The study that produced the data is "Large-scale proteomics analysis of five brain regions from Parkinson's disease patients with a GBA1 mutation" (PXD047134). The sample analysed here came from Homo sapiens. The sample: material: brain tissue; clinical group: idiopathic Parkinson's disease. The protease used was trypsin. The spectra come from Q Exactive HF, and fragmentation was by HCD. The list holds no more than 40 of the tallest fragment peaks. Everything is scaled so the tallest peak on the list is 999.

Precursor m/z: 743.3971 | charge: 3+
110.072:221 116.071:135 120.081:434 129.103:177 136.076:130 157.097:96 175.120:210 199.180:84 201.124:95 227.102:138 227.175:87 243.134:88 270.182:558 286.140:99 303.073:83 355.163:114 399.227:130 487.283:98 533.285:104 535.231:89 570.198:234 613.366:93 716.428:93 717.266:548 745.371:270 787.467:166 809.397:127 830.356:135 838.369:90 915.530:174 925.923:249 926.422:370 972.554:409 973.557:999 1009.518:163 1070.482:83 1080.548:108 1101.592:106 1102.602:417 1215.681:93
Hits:
1. HSFYPIPEQTLQATVLEVR	90%
PTMs: none
Elemental formula: C102H158N26O30
Theoretical neutral mass: 2227.1637 Da
Intensity explained: 23%
Fragment matches:
imm. H 110.072
imm. F 120.081
imm. Y 136.076
y1 175.120
internal-PEQ 355.163
b4 535.231
y6 716.428
b6 745.371
y7 787.467
y8 915.530
Probable second peptide in the scan: HGMDEFISSNPC[Carbamidomethyl]NFDHASLFEMVQR (4+, m/z 742.83): y4 533.285, b5 570.198, b6 717.266, y6 809.397, b7 830.356, y8 1009.518, y9 1080.548